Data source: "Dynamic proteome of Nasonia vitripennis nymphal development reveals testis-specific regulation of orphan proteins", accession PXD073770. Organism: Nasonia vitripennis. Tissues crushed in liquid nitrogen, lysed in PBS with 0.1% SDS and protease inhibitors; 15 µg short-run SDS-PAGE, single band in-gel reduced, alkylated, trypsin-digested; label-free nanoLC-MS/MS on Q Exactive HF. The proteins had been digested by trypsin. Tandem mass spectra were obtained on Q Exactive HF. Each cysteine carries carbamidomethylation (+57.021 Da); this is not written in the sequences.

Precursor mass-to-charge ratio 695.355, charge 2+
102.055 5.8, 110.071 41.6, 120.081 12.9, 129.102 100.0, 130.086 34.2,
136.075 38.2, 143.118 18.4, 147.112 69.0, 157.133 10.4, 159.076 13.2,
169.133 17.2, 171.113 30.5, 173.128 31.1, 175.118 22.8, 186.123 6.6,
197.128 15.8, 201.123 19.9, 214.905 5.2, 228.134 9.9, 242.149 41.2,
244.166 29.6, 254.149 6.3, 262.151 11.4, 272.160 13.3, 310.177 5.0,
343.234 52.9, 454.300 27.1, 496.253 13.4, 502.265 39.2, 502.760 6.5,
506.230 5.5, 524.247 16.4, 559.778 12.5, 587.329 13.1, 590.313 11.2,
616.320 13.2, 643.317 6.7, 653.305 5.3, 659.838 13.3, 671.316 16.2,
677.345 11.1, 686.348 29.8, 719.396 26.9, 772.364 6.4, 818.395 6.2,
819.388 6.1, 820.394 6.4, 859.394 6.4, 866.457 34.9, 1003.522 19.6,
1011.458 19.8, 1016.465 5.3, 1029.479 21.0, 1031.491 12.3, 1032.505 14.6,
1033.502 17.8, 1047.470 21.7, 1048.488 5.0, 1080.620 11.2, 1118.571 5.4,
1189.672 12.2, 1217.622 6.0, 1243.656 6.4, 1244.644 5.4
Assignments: imm H 110.071, imm F 120.081, y(1)-18 129.102, y(1)-17 130.086, y(1) 147.112, b(2) 159.076, int PV-28 169.133, int SL-28 173.128, int PV 197.128, int SL 201.123, a(3) 244.166, b(3)-18 254.149, b(3) 272.160, y(3) 343.234, a(5) 496.253, y(9)^2 502.265, b(5)-18 506.230, b(5) 524.247, y(10)^2 559.778, y(11)^2 616.320, a(6) 643.317, b(6)-18 653.305, y(12)^2 659.838, b(6) 671.316, prec-18^2 686.348, y(7) 719.396, b(7) 772.364, b(8) 859.394, y(8) 866.457, y(9) 1003.522, b(10) 1047.470
Top hit: ASLDHFTSSTPVK
Est. probability: 0.99
Could also be: none found
Theoretical neutral mass: 1388.6936 Da
Explained intensity: 63%
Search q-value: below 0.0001
Order not shown by the fragments: S9-T10, P11-V12